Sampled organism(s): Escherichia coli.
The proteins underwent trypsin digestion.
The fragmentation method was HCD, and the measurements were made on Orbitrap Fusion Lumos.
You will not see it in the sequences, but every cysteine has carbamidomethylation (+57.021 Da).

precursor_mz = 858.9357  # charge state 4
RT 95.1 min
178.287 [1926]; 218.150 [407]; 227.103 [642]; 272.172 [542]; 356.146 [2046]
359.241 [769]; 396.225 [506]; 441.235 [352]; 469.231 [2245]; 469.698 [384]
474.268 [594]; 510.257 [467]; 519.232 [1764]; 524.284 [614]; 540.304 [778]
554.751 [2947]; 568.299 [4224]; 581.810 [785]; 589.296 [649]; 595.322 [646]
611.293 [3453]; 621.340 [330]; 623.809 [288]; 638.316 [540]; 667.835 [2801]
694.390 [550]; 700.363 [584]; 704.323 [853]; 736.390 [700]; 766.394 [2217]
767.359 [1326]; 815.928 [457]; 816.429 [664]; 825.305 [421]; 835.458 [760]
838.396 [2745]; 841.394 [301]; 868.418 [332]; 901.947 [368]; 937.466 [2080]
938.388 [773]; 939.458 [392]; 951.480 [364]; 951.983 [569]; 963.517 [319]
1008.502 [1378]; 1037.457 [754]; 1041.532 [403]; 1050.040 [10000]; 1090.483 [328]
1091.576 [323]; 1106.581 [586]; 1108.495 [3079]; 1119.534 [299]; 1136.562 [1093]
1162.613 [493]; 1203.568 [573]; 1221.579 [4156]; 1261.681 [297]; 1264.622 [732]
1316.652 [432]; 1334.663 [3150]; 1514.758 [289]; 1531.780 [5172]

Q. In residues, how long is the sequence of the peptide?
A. A total of 33 residues.

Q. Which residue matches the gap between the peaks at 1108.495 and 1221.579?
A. They sit 113.084 apart, and that matches leucine or isoleucine (L/I) (residue mass 113.084).

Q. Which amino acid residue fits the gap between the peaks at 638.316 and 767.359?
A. The spacing comes out at 129.043. That corresponds to glutamate (E), residue mass 129.043.

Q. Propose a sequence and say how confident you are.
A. MTGGGFGGCIVALIPEELVPAVQQAVAEQYEAK, probability 0.99

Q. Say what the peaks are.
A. {"1050.040": "y19(2+)", "1531.780": "y14", "568.299": "internal PEELV", "1221.579": "b13", "1334.663": "b14", "1108.495": "b12", "838.396": "y7", "469.231": "internal IPEE", "766.394": "y14(2+)", "937.466": "y8", "356.146": "internal PEE", "1008.502": "y9", "767.359": "y6", "1136.562": "y10", "938.388": "b10", "1037.457": "b11", "1264.622": "y11", "816.429": "y15(2+)+i", "595.322": "internal PAVQQA", "227.103": "internal PE", "524.284": "internal PAVQQ", "1106.581": "y20(2+)", "1203.568": "b13-H2O", "638.316": "y5", "396.225": "internal PAVQ", "510.257": "y4", "815.928": "y15(2+)", "1316.652": "b14-H2O", "825.305": "b9", "218.150": "y2", "1041.532": "y19-NH3(2+)", "1090.483": "b12-H2O", "1119.534": "y10-NH3", "1514.758": "y14-NH3", "623.809": "y11-H2O(2+)"}

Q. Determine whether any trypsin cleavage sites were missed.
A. Zero.

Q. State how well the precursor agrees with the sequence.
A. The deviation from the calculated m/z of 858.9349 is +0.9 ppm.

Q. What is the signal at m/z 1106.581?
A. That peak, m/z 1106.581, is y20(2+): the last 20 residues (IPEELVPAVQQAVAEQYEAK), charge 2+.